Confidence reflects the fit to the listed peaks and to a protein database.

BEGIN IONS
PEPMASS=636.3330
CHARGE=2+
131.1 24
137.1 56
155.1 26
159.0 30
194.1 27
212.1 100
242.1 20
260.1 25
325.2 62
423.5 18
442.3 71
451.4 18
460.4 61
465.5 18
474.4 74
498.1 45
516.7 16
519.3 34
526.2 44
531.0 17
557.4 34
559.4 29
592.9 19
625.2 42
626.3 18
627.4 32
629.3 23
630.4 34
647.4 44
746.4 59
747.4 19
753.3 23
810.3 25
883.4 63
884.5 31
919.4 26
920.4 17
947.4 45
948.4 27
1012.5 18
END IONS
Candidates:
  SATEHVQGHLGK[Label:13C(6)15N(2)] | confident, 99%
Chemical formula: C47[13C]6H86N16[15N]2O18
Backbone bonds with an ion: 11 of 11
Taxon: Homo sapiens
Peak annotations:
155.1: y1
212.1: y2
325.2: y3
519.3: y5
647.4: y6
746.4: y7
883.4: y8
442.3: y8^2
1012.5: y9
557.4: y10^2
592.9: y11^2
159.0: b2
260.1: b3
526.2: b5
625.2: b6
753.3: b7
810.3: b8
947.4: b9
474.4: b9^2
531.0: b10^2
559.4: b11^2
137.1: y1-H2O
194.1: y2-H2O
629.3: y6-H2O
242.1: b3-H2O
131.1: a2
919.4: a9
627.4: p-H2O^2
626.3: b6 13C
747.4: y7 13C
884.5: y8 13C
948.4: b9 13C

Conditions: Sample source (organism): Homo sapiens. Acquisition instrument: Orbitrap Fusion. Fragment tolerance: 0.5 m/z.